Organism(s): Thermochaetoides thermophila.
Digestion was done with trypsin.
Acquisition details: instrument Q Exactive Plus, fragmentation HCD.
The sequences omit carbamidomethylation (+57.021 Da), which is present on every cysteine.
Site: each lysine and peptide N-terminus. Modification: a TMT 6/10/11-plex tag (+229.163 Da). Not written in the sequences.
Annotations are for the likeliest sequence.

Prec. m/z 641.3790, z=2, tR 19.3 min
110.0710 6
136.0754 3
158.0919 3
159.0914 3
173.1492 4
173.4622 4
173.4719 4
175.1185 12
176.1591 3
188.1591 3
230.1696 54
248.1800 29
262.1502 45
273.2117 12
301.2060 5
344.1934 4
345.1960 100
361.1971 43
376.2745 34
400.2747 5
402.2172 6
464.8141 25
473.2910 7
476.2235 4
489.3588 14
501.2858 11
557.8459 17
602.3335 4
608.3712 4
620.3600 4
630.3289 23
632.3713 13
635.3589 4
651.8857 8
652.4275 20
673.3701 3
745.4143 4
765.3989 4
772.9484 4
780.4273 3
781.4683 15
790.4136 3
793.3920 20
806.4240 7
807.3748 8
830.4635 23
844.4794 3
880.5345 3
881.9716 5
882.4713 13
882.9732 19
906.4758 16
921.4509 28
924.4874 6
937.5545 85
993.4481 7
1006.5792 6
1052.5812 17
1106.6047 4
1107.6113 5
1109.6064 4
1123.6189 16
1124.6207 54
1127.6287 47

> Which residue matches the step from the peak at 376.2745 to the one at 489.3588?
The spacing comes out at 113.0843. That corresponds to leucine or isoleucine (L/I), residue mass 113.0841.

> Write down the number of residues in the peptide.
Number of residues: 7.

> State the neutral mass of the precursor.
1280.743 Da [(m/z − 1.00728) × 2].

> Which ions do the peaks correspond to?
345.1960 b1; 937.5545 y6; 230.1696 cleaved tag; 376.2745 y1; 630.3289 b4; 652.4275 y3; 793.3920 b5; 906.4758 b6; 781.4683 y4; 489.3588 y2; 632.3713 p-H2O^2; 501.2858 b3; 473.2910 a3; 402.2172 b2; 765.3989 a5; 602.3335 a4; 136.0754 imm Y; 880.5345 y5

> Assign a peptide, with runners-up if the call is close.
N[+0.9840]GVEYLK [90%]

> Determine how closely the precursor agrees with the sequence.
Taking 641.3764 as the calculated m/z, the error equals +4.1 ppm.

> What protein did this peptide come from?
Dihydrolipoamide dehydrogenase (CTHT_0048590, G0SB20, Chaetomium thermophilum), residues 142 to 148.

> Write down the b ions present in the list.
b1, b2, b3, b4, b5 and b6.